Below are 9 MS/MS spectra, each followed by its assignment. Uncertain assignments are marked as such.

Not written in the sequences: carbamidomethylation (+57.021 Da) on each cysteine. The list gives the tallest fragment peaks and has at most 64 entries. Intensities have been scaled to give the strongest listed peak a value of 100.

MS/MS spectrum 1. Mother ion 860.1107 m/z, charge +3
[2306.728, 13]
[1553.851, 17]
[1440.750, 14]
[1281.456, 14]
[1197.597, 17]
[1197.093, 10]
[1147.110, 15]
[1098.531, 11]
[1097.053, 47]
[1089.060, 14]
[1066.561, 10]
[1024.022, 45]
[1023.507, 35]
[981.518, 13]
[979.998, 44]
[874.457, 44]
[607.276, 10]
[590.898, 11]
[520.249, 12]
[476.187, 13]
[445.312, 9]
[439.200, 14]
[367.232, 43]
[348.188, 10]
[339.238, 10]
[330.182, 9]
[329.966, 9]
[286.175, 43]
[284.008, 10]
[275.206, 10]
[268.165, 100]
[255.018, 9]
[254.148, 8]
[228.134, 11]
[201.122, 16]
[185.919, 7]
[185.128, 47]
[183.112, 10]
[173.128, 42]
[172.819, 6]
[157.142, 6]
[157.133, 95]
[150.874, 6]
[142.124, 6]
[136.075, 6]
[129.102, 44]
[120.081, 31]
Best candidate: AITVFSPDGHLFQVEYAQEAVKK as its M+1 isotope, 80%
Identified fragments: [(120.08, "imm. F"), (129.10, "y1-H2O"), (136.08, "imm. Y"), (157.13, "a2"), (173.13, "internal TV-CO"), (183.11, "internal TV-H2O"), (185.13, "b2"), (201.12, "internal TV"), (228.13, "internal QV"), (268.17, "b3-H2O"), (275.21, "y2"), (286.18, "b3"), (330.18, "internal TVF-H2O"), (348.19, "internal TVF"), (367.23, "b4-H2O"), (445.31, "y4"), (520.25, "internal PDGHL"), (980.00, "y17 2+"), (1023.51, "y18 2+"), (1097.05, "y19 2+")]

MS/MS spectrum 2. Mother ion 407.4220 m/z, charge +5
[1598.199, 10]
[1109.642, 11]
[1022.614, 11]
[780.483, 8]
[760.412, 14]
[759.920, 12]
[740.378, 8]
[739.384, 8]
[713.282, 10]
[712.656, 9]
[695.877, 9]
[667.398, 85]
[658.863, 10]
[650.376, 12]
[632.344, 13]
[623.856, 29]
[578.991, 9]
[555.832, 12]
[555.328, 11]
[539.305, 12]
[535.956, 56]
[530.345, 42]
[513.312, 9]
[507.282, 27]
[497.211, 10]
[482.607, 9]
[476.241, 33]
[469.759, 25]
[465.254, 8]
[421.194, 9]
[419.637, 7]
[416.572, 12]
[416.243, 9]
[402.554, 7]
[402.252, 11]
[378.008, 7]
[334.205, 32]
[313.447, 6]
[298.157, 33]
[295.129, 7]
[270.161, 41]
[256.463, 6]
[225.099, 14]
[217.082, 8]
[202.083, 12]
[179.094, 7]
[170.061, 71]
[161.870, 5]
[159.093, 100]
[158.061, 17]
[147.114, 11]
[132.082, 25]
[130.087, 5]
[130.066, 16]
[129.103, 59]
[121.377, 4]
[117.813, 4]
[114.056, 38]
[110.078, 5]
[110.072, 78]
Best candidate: (ac)-AWKSGGASHSELIHNLRK, 99%
Modified residues: acetylation on the N-terminus | Residues whose order the peaks leave open: W2-K3, G5-S8, E11-L12, N15-R17
Identified fragments: [(110.07, "imm. H"), (114.06, "b1"), (129.10, "y1-H2O"), (130.09, "y1-NH3"), (147.11, "y1"), (159.09, "imm. W"), (202.08, "internal SGG"), (217.08, "internal SE"), (225.10, "internal SH"), (334.21, "y5 2+"), (416.24, "y10 3+"), (513.31, "y4-NH3"), (530.35, "y4"), (535.96, "y15 3+"), (555.33, "y9 2+"), (555.83, "y9 2+ isotope"), (623.86, "y10 2+"), (650.38, "y5-NH3"), (658.86, "y11-NH3 2+"), (667.40, "y5"), (759.92, "y14 2+"), (780.48, "y6"), (1022.61, "y8"), (1109.64, "y9")]

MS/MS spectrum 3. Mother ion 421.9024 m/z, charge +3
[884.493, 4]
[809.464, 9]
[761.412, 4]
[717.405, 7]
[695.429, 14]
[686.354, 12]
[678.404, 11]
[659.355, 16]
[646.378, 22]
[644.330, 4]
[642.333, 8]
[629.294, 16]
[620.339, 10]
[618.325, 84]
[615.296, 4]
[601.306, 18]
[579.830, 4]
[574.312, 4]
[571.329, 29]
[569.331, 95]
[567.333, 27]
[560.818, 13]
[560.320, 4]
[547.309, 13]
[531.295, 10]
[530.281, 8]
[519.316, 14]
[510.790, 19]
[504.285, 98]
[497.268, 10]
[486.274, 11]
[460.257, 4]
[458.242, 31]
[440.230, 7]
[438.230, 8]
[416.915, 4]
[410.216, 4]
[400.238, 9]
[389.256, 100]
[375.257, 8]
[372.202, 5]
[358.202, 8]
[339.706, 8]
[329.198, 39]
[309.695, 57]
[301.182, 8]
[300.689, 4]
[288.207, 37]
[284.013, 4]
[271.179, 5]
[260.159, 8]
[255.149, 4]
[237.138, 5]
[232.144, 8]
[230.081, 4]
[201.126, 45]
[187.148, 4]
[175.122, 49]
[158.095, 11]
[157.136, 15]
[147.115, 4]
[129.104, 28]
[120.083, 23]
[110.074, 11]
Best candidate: DKRFVNDTLR, 99%
Modified residues: none | Residues whose order the peaks leave open: D1-K2
Identified fragments: [(120.08, "imm. F"), (158.10, "y1-NH3"), (175.12, "y1"), (230.08, "internal ND"), (271.18, "y2-NH3"), (288.21, "y2"), (372.20, "b6-NH3 2+"), (389.26, "y3"), (400.24, "b3"), (438.23, "b7 2+"), (486.27, "y4-H2O"), (504.29, "y4"), (510.79, "y8 2+"), (530.28, "b4-NH3"), (547.31, "b4"), (601.31, "y5-NH3"), (618.33, "y5"), (646.38, "b5"), (717.41, "y6")]

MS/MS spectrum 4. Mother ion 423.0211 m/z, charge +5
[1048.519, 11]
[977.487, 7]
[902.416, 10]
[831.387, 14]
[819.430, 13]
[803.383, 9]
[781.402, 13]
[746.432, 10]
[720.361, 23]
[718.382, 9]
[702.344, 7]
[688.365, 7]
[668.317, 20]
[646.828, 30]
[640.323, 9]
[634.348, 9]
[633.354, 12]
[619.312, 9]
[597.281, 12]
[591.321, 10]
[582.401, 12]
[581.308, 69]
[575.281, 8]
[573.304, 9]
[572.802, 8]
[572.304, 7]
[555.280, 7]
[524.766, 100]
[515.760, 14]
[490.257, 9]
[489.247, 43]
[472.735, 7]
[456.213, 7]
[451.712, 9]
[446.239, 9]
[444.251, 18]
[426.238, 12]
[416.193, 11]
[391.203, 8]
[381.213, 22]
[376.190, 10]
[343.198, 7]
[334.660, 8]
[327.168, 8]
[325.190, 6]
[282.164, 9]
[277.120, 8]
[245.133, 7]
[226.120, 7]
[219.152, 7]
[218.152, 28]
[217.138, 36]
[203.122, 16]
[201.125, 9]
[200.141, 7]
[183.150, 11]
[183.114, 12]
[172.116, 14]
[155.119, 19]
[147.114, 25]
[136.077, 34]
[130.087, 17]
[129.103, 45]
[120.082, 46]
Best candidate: TDKVFEVMLATDRSHYAK, 99%
Modified residues: none | Residues whose order the peaks leave open: T1-V4, T11-H15
Identified fragments: [(120.08, "imm. F"), (129.10, "y1-H2O"), (130.09, "y1-NH3"), (136.08, "imm. Y"), (147.11, "y1"), (200.14, "y2-H2O"), (201.13, "y2-NH3"), (217.14, "internal ML-CO"), (218.15, "y2"), (245.13, "internal ML"), (277.12, "internal FE"), (327.17, "b3-H2O"), (343.20, "internal DKV"), (376.19, "internal VFE"), (381.21, "y3"), (426.24, "b4-H2O"), (444.25, "b4"), (489.25, "y8 2+"), (515.76, "y9-H2O 2+"), (524.77, "y9 2+"), (572.30, "y10-H2O 2+"), (572.80, "y10-H2O 2+ isotope"), (573.30, "b5-H2O"), (581.31, "y10 2+"), (591.32, "b5"), (646.83, "y11 2+"), (702.34, "b6-H2O"), (720.36, "b6"), (819.43, "b7"), (977.49, "y8"), (1048.52, "y9")]

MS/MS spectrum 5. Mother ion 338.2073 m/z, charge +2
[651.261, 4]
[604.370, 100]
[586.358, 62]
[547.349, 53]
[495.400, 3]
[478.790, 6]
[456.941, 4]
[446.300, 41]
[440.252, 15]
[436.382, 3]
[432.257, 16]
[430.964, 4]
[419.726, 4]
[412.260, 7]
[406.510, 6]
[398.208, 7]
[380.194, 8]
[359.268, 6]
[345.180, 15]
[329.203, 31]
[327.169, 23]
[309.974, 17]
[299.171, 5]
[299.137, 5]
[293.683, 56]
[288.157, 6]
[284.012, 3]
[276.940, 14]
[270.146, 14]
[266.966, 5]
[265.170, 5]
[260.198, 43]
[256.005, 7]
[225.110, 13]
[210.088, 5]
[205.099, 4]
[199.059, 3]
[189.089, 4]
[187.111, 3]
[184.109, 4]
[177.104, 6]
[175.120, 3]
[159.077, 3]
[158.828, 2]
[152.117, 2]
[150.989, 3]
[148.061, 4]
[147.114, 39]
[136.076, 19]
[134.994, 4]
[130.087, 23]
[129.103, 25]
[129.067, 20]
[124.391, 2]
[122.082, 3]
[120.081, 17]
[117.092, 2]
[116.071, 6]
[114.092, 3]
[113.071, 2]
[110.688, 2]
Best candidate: AGTSVIK, 99%
Modified residues: none | Residues whose order the peaks leave open: none
Identified fragments: [(129.07, "b2"), (129.10, "y1-H2O"), (130.09, "y1-NH3"), (147.11, "y1"), (159.08, "internal GT"), (187.11, "internal SV"), (189.09, "internal TS"), (260.20, "y2"), (265.17, "y5-H2O 2+"), (270.15, "internal TSV-H2O"), (288.16, "internal TSV"), (293.68, "y6-H2O 2+"), (299.14, "b4-H2O"), (329.20, "precursor-H2O 2+"), (345.18, "internal GTSV"), (359.27, "y3"), (398.21, "b5-H2O"), (446.30, "y4"), (547.35, "y5"), (586.36, "y6-H2O"), (604.37, "y6")]

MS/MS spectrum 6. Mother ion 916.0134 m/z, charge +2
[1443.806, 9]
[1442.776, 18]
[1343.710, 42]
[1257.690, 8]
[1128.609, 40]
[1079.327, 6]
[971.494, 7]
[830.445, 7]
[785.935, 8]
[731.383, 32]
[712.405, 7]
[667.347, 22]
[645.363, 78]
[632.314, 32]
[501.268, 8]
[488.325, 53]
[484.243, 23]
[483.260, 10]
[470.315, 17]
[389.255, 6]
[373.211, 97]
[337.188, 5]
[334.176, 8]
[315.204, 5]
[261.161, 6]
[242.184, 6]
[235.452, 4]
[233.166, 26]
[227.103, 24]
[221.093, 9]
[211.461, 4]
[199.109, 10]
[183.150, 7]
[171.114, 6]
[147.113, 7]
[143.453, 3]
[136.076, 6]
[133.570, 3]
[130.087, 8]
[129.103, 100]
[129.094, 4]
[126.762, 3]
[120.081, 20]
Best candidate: FLKVSQGQLVVMQPEK, 99%
Modified residues: none | Residues whose order the peaks leave open: F1-L2, S5-Q6, G7-L9, P14-E15
Identified fragments: [(120.08, "imm. F"), (129.10, "y1-H2O"), (130.09, "y1-NH3"), (147.11, "y1"), (199.11, "internal PE-CO"), (227.10, "internal PE"), (233.17, "a2"), (261.16, "b2"), (315.20, "internal KVS"), (373.21, "y3"), (389.26, "b3"), (470.32, "b4-H2O"), (483.26, "y4-H2O"), (484.24, "y4-NH3"), (488.33, "b4"), (501.27, "y4"), (632.31, "y5"), (731.38, "y6"), (785.94, "y14 2+"), (830.45, "y7"), (1128.61, "y10"), (1343.71, "y12"), (1442.78, "y13")]

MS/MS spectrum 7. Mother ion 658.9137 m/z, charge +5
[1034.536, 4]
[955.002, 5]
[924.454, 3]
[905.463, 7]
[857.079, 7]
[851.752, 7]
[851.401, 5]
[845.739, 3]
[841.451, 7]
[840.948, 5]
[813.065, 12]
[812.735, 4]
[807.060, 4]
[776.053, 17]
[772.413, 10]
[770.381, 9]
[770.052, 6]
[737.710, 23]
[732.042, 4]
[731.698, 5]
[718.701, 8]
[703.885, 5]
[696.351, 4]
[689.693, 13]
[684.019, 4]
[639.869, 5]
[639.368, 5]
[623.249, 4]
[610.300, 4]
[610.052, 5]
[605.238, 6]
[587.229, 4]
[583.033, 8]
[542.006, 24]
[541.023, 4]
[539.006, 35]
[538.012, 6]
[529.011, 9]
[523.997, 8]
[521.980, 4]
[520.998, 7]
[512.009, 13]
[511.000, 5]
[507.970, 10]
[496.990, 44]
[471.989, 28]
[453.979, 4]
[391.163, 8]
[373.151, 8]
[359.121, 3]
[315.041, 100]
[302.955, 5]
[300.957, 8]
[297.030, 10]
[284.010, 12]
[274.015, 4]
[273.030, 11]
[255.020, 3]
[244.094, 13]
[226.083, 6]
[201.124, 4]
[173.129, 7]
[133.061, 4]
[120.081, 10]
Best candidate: ENFMTVDQDGSGTVEHHELRQAIGLMGYR, 99%
Modified residues: none | Residues whose order the peaks leave open: E1-N2, M4-T5, D7-Q8, G12-T13, L19-I23, G24-R29
Identified fragments: [(120.08, "imm. F"), (226.08, "b2-H2O"), (244.09, "b2"), (359.12, "internal DQD"), (373.15, "b3-H2O"), (391.16, "b3"), (605.24, "b5-H2O"), (610.30, "y27 5+"), (623.25, "b5"), (639.37, "y11 2+"), (639.87, "y11 2+ isotope"), (689.69, "y18 3+"), (696.35, "y6"), (703.89, "y12 2+"), (718.70, "y19 3+"), (737.71, "y20 3+"), (772.41, "y13 2+"), (776.05, "y21 3+"), (840.95, "y14 2+"), (841.45, "y14 2+ isotope"), (857.08, "y23 3+"), (905.46, "y15 2+"), (955.00, "y16 2+")]

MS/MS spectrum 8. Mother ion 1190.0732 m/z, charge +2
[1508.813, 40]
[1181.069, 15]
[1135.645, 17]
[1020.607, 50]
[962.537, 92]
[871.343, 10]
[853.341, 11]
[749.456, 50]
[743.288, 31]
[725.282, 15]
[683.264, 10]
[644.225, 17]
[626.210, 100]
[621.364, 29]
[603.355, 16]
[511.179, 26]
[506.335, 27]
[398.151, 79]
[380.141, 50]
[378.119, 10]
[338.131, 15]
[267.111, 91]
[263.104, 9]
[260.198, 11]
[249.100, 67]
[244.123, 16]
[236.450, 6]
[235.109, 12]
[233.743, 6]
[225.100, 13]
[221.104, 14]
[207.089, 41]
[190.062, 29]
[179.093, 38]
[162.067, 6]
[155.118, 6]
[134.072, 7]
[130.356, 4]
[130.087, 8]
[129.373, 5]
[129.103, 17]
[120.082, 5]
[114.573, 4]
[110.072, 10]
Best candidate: (ac)-SHMMDVQGSTQDSAIKDFVLK, 99%
Modified residues: acetylation on the N-terminus | Residues whose order the peaks leave open: S1-H2, M4-D5, G8-Q11, S13-I15, F18-V19, L20-K21
Identified fragments: [(110.07, "imm. H"), (120.08, "imm. F"), (129.10, "y1-H2O"), (130.09, "y1-NH3"), (235.11, "internal DF-CO"), (249.10, "b2-H2O"), (260.20, "y2"), (263.10, "internal DF"), (267.11, "b2"), (378.12, "internal MMD"), (380.14, "b3-H2O"), (398.15, "b3"), (506.34, "y4"), (511.18, "b4-H2O"), (603.36, "y5-H2O"), (621.36, "y5"), (626.21, "b5-H2O"), (644.23, "b5"), (725.28, "b6-H2O"), (743.29, "b6"), (749.46, "y6"), (853.34, "b7-H2O"), (871.34, "b7"), (1020.61, "y9"), (1135.65, "y10"), (1181.07, "precursor-H2O 2+"), (1508.81, "y14")]

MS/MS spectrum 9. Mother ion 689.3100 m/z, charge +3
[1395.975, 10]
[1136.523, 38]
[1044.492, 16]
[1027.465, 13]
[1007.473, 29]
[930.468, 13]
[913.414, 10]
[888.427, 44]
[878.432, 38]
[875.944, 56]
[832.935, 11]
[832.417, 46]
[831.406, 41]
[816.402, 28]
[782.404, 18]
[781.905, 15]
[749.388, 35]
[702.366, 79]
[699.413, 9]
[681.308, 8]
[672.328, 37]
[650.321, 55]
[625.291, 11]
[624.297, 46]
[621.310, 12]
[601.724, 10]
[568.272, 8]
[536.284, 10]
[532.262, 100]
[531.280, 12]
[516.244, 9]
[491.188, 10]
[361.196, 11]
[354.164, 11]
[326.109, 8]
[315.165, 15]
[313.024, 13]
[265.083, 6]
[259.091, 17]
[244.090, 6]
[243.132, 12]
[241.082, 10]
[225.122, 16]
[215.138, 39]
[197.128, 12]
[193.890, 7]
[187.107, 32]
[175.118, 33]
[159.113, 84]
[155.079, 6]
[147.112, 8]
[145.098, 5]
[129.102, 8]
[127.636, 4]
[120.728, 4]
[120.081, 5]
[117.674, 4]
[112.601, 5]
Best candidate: SVQSSN(deam)STTENNNGLGNWR, 90%
Modified residues: deamidation on N6 | Residues whose order the peaks leave open: S1-V2, S4-E10, G14-L15, G16-N17
Identified fragments: [(159.11, "a2"), (175.12, "y1"), (187.11, "b2"), (315.17, "b3"), (361.20, "y2"), (532.26, "y4"), (702.37, "y6"), (816.40, "y7"), (913.41, "y8-NH3"), (1027.47, "y9-NH3"), (1044.49, "y9")]

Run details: Sampled organism(s): Homo sapiens. Cleaved with trypsin. Fragmentation type: HCD.